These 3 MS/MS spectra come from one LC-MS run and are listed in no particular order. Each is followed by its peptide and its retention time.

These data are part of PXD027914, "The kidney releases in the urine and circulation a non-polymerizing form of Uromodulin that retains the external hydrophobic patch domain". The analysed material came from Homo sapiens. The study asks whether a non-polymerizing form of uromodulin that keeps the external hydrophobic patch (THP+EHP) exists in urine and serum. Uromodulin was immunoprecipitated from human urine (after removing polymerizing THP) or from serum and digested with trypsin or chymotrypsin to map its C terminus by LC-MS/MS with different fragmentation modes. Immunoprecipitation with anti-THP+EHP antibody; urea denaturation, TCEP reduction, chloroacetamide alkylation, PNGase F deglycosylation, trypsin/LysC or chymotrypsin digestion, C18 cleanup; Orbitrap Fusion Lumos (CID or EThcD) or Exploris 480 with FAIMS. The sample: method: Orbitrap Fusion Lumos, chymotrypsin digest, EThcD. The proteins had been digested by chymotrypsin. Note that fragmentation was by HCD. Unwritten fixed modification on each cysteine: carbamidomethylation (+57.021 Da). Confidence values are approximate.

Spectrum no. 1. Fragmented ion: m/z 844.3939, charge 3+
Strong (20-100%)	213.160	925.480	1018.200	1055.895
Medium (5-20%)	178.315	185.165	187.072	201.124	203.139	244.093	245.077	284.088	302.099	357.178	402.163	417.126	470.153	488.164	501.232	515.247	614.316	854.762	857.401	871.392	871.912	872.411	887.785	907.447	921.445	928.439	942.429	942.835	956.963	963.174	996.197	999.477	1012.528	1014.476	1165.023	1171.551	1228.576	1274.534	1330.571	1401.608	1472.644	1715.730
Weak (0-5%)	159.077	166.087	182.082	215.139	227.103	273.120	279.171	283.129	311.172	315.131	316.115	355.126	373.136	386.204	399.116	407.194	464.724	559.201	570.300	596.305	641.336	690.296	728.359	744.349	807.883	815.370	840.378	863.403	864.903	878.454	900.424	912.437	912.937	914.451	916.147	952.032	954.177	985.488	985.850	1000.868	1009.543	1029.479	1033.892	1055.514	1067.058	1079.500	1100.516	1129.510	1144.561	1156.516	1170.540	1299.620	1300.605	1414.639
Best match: ISGQEVNEAACDIARQVADEGDAL [99%]
Identified fragments:
b2	201.124
y2	203.139
GDA internal	244.093
SGQ internal	273.120
DEG-18 internal	284.088
DEG internal	302.099
GQE internal	315.131
ADE internal	316.115
y4-18	357.178
ADEG internal	373.136
b4	386.204
SGQE internal	402.163
DEGD internal	417.126
b5	515.247
b6-18	596.305
b6	614.316
y7	690.296
b7	728.359
b15^2+	807.883
b8-17	840.378
b8	857.401
b16-17^2+	863.403
b16^2+	871.912
b16^2+ isotope	872.411
b17-18^2+	912.437
b17-17^2+	912.937
b17^2+	921.445
b9	928.439
b18^2+	956.963
b10	999.477
b19^2+	1014.476
y10-18	1055.514
y11	1144.561
b22-17^2+	1156.516
b22^2+	1165.023
b12	1274.534
Eluted at 139.8 min

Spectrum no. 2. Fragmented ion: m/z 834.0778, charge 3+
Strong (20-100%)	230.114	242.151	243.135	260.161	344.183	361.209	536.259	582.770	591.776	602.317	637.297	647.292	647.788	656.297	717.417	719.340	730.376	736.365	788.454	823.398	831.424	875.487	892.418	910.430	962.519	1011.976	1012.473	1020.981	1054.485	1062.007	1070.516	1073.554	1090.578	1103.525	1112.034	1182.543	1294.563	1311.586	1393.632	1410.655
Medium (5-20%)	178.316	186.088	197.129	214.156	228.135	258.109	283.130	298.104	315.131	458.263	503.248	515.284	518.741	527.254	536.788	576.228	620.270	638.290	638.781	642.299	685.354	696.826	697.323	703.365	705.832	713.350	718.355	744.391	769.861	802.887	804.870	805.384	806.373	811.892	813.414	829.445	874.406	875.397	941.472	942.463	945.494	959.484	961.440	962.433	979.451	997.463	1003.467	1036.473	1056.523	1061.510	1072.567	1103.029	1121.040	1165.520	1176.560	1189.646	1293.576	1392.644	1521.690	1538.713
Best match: QIEHEVSSSGQEVQSSAKEVTQL [99%]
Identified fragments:
GQ internal	186.088
a2	214.156
VQ internal	228.135
TQ internal	230.114
b2	242.151
y2-17	243.135
QE internal	258.109
y2	260.161
GQE internal	315.131
y3-17	344.183
y3	361.209
KEVT internal	458.263
b10-18^2+	518.741
y10-18^2+	536.788
b11-18^2+	582.770
b11^2+	591.776
b5-17	620.270
b5	637.297
b12-18^2+	647.292
b12-17^2+	647.788
b12^2+	656.297
b13-18^2+	696.826
b13-17^2+	697.323
b13^2+	705.832
y6	717.417
b6-18	718.355
b6-17	719.340
b6	736.365
b14^2+	769.861
y7	788.454
b15-17^2+	804.870
b7-18	805.384
b7-17	806.373
b7	823.398
y8	875.487
b17^2+	892.418
b8	910.430
y9-17	945.494
y9	962.519
b9-18	979.451
b9	997.463
b19-18^2+	1011.976
b19-17^2+	1012.473
b19^2+	1020.981
b10-18	1036.473
b10	1054.485
y20-18^2+	1056.523
b20-18^2+	1061.510
b20-17^2+	1062.007
b20^2+	1070.516
y10-18	1072.567
y10-17	1073.554
y10	1090.578
b21-18^2+	1112.034
b21^2+	1121.040
b11-17	1165.520
b22-17^2+	1176.560
b11	1182.543
y11	1189.646
b12-18	1293.576
b12-17	1294.563
b12	1311.586
b13-18	1392.644
b13-17	1393.632
b13	1410.655
b14-17	1521.690
b14	1538.713
Eluted at 64.1 min

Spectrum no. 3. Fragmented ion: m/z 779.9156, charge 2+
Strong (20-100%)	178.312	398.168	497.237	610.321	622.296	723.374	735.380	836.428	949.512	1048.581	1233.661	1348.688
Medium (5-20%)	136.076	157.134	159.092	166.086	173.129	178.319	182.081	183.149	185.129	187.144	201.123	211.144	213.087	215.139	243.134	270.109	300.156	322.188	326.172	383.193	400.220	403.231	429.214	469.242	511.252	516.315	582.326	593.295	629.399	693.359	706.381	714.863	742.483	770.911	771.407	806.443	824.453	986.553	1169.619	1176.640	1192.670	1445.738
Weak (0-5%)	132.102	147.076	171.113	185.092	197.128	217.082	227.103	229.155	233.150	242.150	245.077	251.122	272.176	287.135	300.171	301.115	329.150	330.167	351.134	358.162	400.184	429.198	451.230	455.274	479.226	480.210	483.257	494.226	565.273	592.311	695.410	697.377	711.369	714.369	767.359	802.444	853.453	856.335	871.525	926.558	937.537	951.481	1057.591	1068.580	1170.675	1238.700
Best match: LPDGQVITIGNERF [99%]
Identified fragments:
y1	166.086
IG internal	171.113
a2	183.149
PD-28 internal	185.092
IT-28 internal	187.144
IT-18 internal	197.128
b2	211.144
PD internal	213.087
IT internal	215.139
PDG internal	270.109
DGQ internal	301.115
y2	322.188
b3	326.172
b4	383.193
PDGQ internal	398.168
DGQV internal	400.184
y3	451.230
a5	483.257
b5-17	494.226
PDGQV internal	497.237
b5	511.252
y4	565.273
a6	582.326
b6-18	592.311
b6-17	593.295
b6	610.321
y5	622.296
b13^2+	697.377
b7-17	706.381
y13-18^2+	714.369
y13-17^2+	714.863
y13^2+	723.374
y6	735.380
prec-18^2+	770.911
prec-17^2+	771.407
b8-18	806.443
b8	824.453
y7	836.428
b9	937.537
y8	949.512
y9	1048.581
y10	1176.640
y11	1233.661
y12	1348.688
y13	1445.738
Eluted at 99.6 min